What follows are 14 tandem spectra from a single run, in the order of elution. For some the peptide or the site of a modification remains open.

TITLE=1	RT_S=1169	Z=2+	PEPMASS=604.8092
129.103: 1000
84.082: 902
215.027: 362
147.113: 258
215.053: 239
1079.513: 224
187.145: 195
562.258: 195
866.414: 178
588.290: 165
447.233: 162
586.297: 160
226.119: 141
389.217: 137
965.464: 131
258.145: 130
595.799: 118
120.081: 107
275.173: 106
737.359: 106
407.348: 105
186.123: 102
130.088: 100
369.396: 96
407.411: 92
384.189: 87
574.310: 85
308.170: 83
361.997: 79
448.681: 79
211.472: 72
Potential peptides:
- KNVENSFNQK with an M+1 precursor (0.99)
PTMs: none
Matched intensity: 61%
Taxon: Plasmodium falciparum
Fragment ions: 129.103 y1-H2O, 84.082 imm. K-NH3, 147.113 y1, 1079.513 y9, 866.414 y7, 226.119 b2-NH3, 389.217 y3, 965.464 y8, 258.145 y2-NH3, 595.799 precursor-NH3^2, 120.081 imm. F, 275.173 y2, 737.359 y6, 130.088 y1-NH3

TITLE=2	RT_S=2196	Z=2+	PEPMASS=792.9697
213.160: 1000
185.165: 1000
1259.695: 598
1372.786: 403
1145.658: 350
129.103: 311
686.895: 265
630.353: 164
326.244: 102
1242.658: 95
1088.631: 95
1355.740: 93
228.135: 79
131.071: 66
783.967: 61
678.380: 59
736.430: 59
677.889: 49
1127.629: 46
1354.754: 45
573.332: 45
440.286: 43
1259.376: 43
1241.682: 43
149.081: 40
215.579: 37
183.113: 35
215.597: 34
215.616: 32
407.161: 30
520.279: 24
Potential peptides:
- LVINGKTLKGET[-18.0106]TTK (0.05)
- LVINGKTLKGETT[-18.0106]TK (0.05)
- LVINGKTLKGETTT[-18.0106]K (0.05)
- LVINGKTLKGE[-18.0106]TTTK (0.05)
The doubt is over which residue is modified.
Fragment ions (best match): 213.160 b2, 185.165 a2, 1259.695 y12, 1372.786 y13, 1145.658 y11, 129.103 y1-H2O, 686.895 y13^2, 630.353 y12^2, 326.244 b3, 1242.658 y12-NH3, 1088.631 y10, 228.135 IN internal, 783.967 precursor-H2O^2, 678.380 y13-NH3^2, 736.430 y14^2, 677.889 y13-H2O^2, 573.332 y11^2, 440.286 b4, 1241.682 y12-H2O

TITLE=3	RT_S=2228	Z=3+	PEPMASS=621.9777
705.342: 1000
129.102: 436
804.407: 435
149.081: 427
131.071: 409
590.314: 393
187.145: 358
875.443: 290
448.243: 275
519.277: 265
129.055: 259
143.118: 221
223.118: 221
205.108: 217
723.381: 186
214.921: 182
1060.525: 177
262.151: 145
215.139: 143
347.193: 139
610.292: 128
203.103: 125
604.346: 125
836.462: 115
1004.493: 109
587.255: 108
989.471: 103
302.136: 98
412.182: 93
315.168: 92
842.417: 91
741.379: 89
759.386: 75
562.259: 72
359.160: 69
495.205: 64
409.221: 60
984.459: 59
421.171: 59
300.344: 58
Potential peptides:
- TLK[+27.9949]GETTTEAVDAATAEK (0.40)
- TLKGETT[+27.9949]TEAVDAATAEK (0.20)
- TLKGET[+27.9949]TTEAVDAATAEK (0.20)
The doubt is over which residue is modified.
Fragment ions (best match): 705.342 y7, 129.102 y1-H2O, 804.407 y8, 590.314 y6, 187.145 a2, 875.443 y9, 448.243 y4, 519.277 y5, 1060.525 b10, 215.139 b2, 347.193 y3, 203.103 TT internal, 1004.493 y10, 989.471 b9, 302.136 TEA internal, 315.168 AATA internal, 842.417 b8-H2O, 741.379 b7-H2O, 759.386 b7

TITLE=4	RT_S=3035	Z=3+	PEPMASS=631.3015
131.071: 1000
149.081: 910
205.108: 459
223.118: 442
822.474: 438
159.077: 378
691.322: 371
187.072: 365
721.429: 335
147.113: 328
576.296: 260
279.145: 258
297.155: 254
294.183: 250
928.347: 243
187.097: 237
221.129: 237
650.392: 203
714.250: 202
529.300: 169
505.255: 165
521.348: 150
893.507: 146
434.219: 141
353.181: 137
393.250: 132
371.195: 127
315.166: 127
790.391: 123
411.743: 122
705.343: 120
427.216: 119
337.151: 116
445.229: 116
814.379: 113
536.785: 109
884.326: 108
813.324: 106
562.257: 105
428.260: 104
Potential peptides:
- GETTTEAVDAATAEKVFK plus an aluminium ion in place of three protons (+23.958 Da), site not determined (0.90)
Taxon: Streptococcus sp.
Fragment ions: 822.474 y7, 159.077 a2, 187.072 b2, 721.429 y6, 147.113 y1, 294.183 y2, 928.347 b9, 650.392 y5, 714.250 b7, 521.348 y4, 893.507 y8, 393.250 y3, 315.166 AATA internal, 411.743 y7^2, 813.324 b8

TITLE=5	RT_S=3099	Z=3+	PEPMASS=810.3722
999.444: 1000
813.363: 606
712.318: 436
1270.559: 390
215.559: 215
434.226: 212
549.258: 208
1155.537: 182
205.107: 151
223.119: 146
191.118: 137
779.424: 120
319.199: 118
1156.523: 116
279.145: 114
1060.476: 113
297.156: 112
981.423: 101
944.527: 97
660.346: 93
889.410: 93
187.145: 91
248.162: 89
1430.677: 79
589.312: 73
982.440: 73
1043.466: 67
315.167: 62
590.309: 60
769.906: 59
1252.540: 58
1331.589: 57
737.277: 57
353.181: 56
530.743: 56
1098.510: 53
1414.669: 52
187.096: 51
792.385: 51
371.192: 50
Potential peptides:
- AFKQNANDNGVDGVWTYDDATK (0.75)
Fragment ions: 999.444 y8, 813.363 y7, 712.318 y6, 1270.559 y11, 434.226 y4, 549.258 y5, 1155.537 y10, 191.118 a2, 319.199 y3, 1060.476 b10, 981.423 y8-H2O, 660.346 b6, 889.410 b8, 248.162 y2, 1430.677 b14, 589.312 b5, 1043.466 b10-NH3, 1252.540 y11-H2O, 1331.589 b13, 530.743 b10^2, 1098.510 y9, 371.192 VDGV internal

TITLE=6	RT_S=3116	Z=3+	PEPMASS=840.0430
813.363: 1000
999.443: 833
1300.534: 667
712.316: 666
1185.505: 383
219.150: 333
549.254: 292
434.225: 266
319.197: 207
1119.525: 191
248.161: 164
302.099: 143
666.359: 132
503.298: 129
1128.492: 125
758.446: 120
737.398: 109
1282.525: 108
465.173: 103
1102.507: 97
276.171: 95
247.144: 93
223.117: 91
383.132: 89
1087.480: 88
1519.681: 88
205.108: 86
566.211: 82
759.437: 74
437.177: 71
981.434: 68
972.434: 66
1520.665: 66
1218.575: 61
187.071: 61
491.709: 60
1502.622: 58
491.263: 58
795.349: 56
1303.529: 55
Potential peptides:
- VFKQYAND[-18.0106]NGVDGEWTYDDATK (0.85)
PTMs: dehydration on D8
Precursor mass error: -0.5 ppm
Matched intensity: 85%
Taxon: Streptococcus sp.
Fragment ions: 813.363 y7, 999.443 y8, 1300.534 y11, 712.316 y6, 1185.505 y10, 219.150 a2, 549.254 y5, 434.225 y4, 319.197 y3, 1119.525 b10, 248.161 y2, 302.099 DGE internal, 666.359 b5, 503.298 b4, 1128.492 y9, 737.398 b6, 1282.525 y11-H2O, 276.171 FK internal, 247.144 b2, 383.132 ND[-18.0106]NG internal, 1519.681 b14, 981.434 y8-H2O, 187.071 GE internal, 491.709 y8-NH3^2, 491.263 KQYA internal, 795.349 y7-H2O

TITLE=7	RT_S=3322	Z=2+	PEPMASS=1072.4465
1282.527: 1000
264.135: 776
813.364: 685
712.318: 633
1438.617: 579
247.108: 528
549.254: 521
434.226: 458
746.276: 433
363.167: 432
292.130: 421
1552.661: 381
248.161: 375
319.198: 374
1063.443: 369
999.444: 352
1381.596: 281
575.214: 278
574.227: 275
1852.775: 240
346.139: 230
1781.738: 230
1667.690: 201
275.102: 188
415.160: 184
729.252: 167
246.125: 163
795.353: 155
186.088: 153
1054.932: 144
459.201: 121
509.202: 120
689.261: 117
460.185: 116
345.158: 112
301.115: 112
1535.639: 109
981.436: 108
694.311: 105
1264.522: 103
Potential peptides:
- QYANDNGVD[-18.0106]GEWTYDDATK (0.55)
- QYANDNGVDGE[-18.0106]WTYDDATK (0.30)
The doubt is over which residue is modified.
Taxon: Streptococcus sp.
Fragment ions (best match): 1282.527 y11, 264.135 a2, 813.364 y7, 712.318 y6, 1438.617 y13, 549.254 y5, 434.226 y4, 746.276 b7-NH3, 363.167 b3, 292.130 b2, 1552.661 y14, 248.161 y2, 319.198 y3, 1063.443 precursor-H2O^2, 999.444 y8, 1381.596 y12, 575.214 b5-NH3, 574.227 b5-H2O, 1852.775 y17, 346.139 b3-NH3, 1781.738 y16, 1667.690 y15, 275.102 b2-NH3, 415.160 ANDN internal, 795.353 y7-H2O, 186.088 AN internal, 459.201 b4-H2O, 689.261 b6-NH3, 460.185 b4-NH3, 345.158 b3-H2O, 301.115 AND internal, 1535.639 y14-NH3, 981.436 y8-H2O, 694.311 y6-H2O, 1264.522 y11-H2O

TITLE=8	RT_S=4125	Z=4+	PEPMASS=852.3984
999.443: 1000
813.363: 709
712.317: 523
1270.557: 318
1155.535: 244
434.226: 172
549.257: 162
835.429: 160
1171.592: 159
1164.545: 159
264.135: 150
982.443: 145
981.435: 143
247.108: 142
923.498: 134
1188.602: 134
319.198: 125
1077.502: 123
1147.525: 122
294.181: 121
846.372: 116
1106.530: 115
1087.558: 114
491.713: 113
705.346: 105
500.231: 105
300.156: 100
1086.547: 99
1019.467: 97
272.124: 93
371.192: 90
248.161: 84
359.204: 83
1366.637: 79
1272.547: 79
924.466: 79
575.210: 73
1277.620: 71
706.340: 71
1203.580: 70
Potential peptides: unassigned

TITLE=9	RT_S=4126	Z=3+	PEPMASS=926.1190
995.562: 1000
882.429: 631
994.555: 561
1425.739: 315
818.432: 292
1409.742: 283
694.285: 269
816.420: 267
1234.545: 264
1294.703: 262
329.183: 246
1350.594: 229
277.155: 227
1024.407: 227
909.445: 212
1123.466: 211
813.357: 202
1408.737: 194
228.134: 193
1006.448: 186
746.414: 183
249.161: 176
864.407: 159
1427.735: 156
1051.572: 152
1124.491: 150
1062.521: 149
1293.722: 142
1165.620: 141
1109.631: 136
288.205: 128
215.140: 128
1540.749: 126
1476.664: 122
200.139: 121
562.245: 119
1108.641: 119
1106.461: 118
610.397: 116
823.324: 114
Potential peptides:
- HNDNNVESNVLNPYNTNSYNVLLK with an M+1 precursor (0.90)
PTMs: none
Matched intensity: 29%
Taxon: Plasmodium falciparum
Fragment ions: 1425.739 y12, 818.432 y14-NH3^2, 1409.742 y12-NH3 isotope, 694.285 b6, 1350.594 b12, 1024.407 b9, 1123.466 b10, 1408.737 y12-NH3, 1051.572 y9, 1165.620 y10, 562.245 b10^2, 1106.461 b10-NH3, 823.324 b7

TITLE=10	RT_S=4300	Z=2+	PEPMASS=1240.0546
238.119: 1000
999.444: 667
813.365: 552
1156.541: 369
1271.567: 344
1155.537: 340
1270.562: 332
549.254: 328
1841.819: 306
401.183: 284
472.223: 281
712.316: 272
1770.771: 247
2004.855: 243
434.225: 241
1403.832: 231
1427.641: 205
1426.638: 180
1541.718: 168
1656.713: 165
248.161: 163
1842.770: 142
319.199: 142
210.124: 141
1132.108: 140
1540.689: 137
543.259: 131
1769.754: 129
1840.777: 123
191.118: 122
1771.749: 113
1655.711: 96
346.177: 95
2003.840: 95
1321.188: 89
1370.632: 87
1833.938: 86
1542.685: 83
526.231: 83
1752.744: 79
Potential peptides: no confident match

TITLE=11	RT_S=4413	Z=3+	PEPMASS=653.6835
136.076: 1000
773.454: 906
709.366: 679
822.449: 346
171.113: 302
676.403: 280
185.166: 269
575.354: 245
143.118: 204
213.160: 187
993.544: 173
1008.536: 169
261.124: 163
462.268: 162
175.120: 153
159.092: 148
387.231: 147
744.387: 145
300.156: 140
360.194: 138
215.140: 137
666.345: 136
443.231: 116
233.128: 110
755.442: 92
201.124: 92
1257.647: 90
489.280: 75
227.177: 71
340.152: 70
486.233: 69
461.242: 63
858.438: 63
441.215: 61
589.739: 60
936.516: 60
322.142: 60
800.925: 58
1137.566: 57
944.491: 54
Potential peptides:
- IVEPYVTYGYPTLSTVR with an M+1 precursor (0.99)
PTMs: none
Matched intensity: 60%
Taxon: Plasmodium falciparum
Fragment ions: 136.076 imm. Y, 773.454 y7, 676.403 y6, 185.166 a2, 575.354 y5, 213.160 b2, 993.544 y9, 261.124 PY internal, 462.268 y4, 175.120 y1, 387.231 y7^2, 360.194 PYV internal, 215.140 TL internal, 233.128 PY-CO internal, 755.442 y7-H2O, 201.124 VT internal, 1257.647 y11, 461.242 PYVT internal, 936.516 y8, 322.142 TYG internal

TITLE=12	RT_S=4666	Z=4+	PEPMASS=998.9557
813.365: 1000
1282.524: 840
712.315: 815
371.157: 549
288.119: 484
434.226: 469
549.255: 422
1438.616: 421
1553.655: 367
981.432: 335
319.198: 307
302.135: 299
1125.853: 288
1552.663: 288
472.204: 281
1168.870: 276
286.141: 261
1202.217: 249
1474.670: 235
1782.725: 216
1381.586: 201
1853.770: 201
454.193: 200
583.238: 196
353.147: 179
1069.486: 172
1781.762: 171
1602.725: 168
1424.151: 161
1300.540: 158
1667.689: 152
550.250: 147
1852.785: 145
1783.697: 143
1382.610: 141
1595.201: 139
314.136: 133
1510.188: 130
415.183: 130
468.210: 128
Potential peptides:
- GETTTEAVDAATAEKVFKQYANDNGVD[-18.0106]GEWTYDDATK (0.10)
- GETT[-18.0106]TEAVDAATAEKVFKQYANDNGVDGEWTYDDATK (0.10)
- GETTTEAVDAATAEKVFKQYANDNGVDGE[-18.0106]WTYDDATK (0.05)
The doubt is over which residue is modified.
Fragment ions (best match): 813.365 y7, 1282.524 y11, 712.315 y6, 371.157 b4-H2O, 288.119 b3, 434.226 y4, 549.255 y5, 1438.616 y13, 1553.655 y14 isotope, 981.432 y8-H2O, 319.198 y3, 302.135 TEA internal, 1552.663 y14, 472.204 b5-H2O, 286.141 AVD internal, 1202.217 y33^3, 1381.586 y12, 1602.725 y29^2, 1424.151 b28-H2O^2, 1667.689 y15, 1852.785 y17, 415.183 EAVD internal

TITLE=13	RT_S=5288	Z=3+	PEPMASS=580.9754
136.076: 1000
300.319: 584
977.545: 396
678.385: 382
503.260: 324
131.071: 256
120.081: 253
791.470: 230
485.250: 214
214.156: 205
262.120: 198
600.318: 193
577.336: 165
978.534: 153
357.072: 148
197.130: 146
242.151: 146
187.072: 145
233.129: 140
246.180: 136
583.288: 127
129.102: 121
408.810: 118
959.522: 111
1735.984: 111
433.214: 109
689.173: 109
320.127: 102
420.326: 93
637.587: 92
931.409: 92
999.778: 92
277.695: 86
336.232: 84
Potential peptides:
- QLFNPYGEITSMIVK with an M+1 precursor (0.99)
PTMs: none
Matched intensity: 66%
Taxon: Plasmodium falciparum
Fragment ions: 136.076 imm. Y, 977.545 y9, 678.385 y6, 503.260 b4, 120.081 imm. F, 791.470 y7, 485.250 b4-H2O, 214.156 a2, 262.120 FN internal, 600.318 b5, 577.336 y5, 242.151 b2, 187.072 GE internal, 246.180 y2, 583.288 b5-NH3, 129.102 y1-H2O, 959.522 y9-H2O, 433.214 ITSM internal, 320.127 TSM internal

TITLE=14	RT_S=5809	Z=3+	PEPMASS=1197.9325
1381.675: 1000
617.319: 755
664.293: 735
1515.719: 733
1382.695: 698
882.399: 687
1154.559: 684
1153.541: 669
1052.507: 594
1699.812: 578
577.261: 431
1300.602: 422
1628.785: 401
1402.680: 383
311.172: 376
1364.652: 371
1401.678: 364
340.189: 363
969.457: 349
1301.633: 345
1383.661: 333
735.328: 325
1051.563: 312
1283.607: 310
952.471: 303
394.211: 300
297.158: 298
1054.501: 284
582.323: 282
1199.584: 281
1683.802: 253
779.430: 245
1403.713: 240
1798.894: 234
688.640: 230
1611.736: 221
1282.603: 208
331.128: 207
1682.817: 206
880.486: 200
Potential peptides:
- SNEPAQQTLGQQVPVNTVALNTFTGLFASGSDNGK with an M+1 precursor (0.98)
PTMs: none
Matched intensity: 70%
Taxon: Plasmodium falciparum
Fragment ions: 1381.675 b13, 664.293 y7, 1515.719 y15, 882.399 y9, 1154.559 b11, 1153.541 y12, 1052.507 y11, 1699.812 y17, 577.261 y6, 1300.602 y13, 1628.785 y16, 1402.680 y14 isotope, 311.172 PVN internal, 1364.652 b13-NH3, 1401.678 y14, 969.457 b9, 1383.661 y14-H2O, 735.328 y8, 1283.607 y13-NH3, 297.158 PAQ internal, 582.323 PVNTVA internal, 1798.894 y18, 1611.736 y16-NH3, 1282.603 b12, 331.128 b3, 1682.817 y17-NH3

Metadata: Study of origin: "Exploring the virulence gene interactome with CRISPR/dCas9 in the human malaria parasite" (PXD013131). Sample from Plasmodium falciparum 3D7. Sample details: strain: 3D7. The digestion used trypsin. Which instrument and fragmentation? Q Exactive HF-X and HCD.